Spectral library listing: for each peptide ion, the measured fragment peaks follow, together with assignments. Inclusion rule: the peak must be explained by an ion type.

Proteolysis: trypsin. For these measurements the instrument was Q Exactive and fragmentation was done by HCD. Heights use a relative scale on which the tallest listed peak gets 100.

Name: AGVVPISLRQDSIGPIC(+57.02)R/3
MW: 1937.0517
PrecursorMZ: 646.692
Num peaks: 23
143.1190 9 IG-CO internal
171.1143 5 IG internal
175.1201 9 y_1
183.1145 10 IS-H2O internal
183.1509 10 PI-CO internal
197.1299 4 VP internal
200.1406 6 a_3
201.1248 5 IS internal
211.1457 4 PI internal
228.1350 44 b_3
299.2098 9 a_4
318.1250 4 y_2-NH3
327.2075 3 b_4
485.2892 3 SLRQ internal
545.2936 4 y_4
601.3099 3 y_10++
602.3086 6 y_5
701.3664 13 y_12++
737.3972 3 b_15-NH3++
757.9120 7 y_13++
802.4335 12 y_7
806.4393 100 y_14++
855.9764 12 y_15++
Chance of being right: 99%

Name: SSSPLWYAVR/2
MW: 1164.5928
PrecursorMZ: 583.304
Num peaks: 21
86.0964 30 Imm-L/I
147.0762 13 a_2
157.0606 26 b_2-H2O
157.0968 9 SP-CO internal
159.0916 8 Imm-W
175.0707 9 b_2
175.1186 13 y_1
183.1493 37 PL-CO internal
185.0917 10 SP internal
211.1440 21 PL internal
244.0928 17 b_3-H2O
274.1867 5 y_2
280.1653 33 SPL-H2O internal
298.1746 10 SPL internal
345.2238 14 y_3
452.7558 21 y_7++
508.2879 51 y_4
694.3666 100 y_5
807.4532 28 y_6
904.5027 36 y_7
991.5294 10 y_8
Chance of being right: 99%

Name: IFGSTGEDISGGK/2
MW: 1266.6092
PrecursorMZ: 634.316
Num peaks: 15
102.0550 13 Imm-E
120.0808 100 Imm-F
129.1022 34 y_1-H2O
147.1128 17 y_1
186.1237 12 y_2-H2O
233.1650 73 a_2
244.1300 19 y_3-NH3
261.1607 28 b_2
348.1889 24 y_4
461.2736 11 y_5
762.3622 21 y_8
863.4147 15 y_9
950.4492 10 y_10
1007.4628 52 b_10
1154.5339 14 y_12
Chance of being right: 90%

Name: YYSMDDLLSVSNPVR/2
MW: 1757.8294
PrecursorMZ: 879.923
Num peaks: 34
136.0757 69 Imm-Y
175.1191 11 y_1
191.0853 5 SM-CO internal
219.0799 4 SM internal
229.1189 4 DL internal
233.0922 3 YS-H2O internal
251.1026 5 YS internal
299.1392 74 a_2
327.1341 22 b_2
334.1080 5 SMD internal
344.1456 4 DDL internal
354.2145 8 y_3-NH3
362.1039 5 MDD internal
371.2401 21 y_3
396.1556 17 b_3-H2O
414.1663 20 b_3
449.1335 9 SMDD internal
468.2553 3 y_4-NH3
485.2839 10 y_4
497.1682 5 YSMD internal
572.3151 41 y_5
671.3834 25 y_6
757.2512 4 b_6-H2O
758.4161 100 y_7
853.4860 3 y_8-H2O
871.5009 66 y_8
888.3397 3 b_7
984.5842 27 y_9
1099.6136 27 y_10
1214.6384 35 y_11
1345.6764 20 y_12
1414.7025 4 y_13-H2O
1432.7117 66 y_13
1595.7661 3 y_14
Chance of being right: 99%